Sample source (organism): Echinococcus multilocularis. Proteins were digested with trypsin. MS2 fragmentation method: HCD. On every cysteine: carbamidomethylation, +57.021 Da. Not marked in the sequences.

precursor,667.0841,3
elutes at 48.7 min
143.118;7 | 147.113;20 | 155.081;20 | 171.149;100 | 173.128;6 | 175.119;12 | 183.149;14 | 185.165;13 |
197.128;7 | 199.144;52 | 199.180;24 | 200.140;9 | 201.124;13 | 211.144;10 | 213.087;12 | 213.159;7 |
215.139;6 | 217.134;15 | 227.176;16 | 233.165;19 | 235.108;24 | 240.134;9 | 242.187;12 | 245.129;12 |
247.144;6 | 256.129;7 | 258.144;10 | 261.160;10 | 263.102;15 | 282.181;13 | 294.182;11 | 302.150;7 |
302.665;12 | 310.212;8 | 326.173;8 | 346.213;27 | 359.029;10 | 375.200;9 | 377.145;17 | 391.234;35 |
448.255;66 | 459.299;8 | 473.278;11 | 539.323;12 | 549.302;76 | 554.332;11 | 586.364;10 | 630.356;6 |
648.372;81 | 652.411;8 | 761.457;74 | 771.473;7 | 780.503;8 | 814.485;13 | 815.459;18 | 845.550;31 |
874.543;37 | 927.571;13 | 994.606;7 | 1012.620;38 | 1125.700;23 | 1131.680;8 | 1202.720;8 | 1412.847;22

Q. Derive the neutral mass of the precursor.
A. The value is 1998.230 Da, the product of (m/z − 1.00728) and 3.

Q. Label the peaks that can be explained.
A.
a2	171.15
y6	648.37
y5	549.30
y7	761.46
y4	448.26
b2	199.14
b10	1012.62
y8	874.54
y3	391.23
b3	346.21
LL-28 internal	199.18
b11	1125.70
y14	1412.85
y1	147.11
GP internal	155.08
FL-28 internal	233.17
LL internal	227.18
PF-28 internal	217.13
PL-28 internal	183.15
VT internal	201.12
PLA internal	282.18
LV-28 internal	185.17
LK internal	242.19
PF internal	245.13
PLASGL internal	539.32
y2	294.18
PL internal	211.14
SGL internal	258.14
FL internal	261.16
SGL-18 internal	240.13
y11	1131.68
b4	459.30
b7-17	780.50
y12	1202.72
LV internal	213.16
GPF internal	302.15
TGP internal	256.13
b10-18	994.61
y6-18	630.36
VF internal	247.14
VT-28 internal	173.13

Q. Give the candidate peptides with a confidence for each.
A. VVFLKPLASGLLLVTGPFK
Confidence: 99%

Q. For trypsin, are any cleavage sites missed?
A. None were missed.

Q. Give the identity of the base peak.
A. The annotation at m/z 171.149 is a2, which stands for the first 2 residues (VV), charge 1+, minus CO.

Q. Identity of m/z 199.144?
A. The ion observed at m/z 199.144 is b2. It represents the first 2 residues (VV), charge 1+.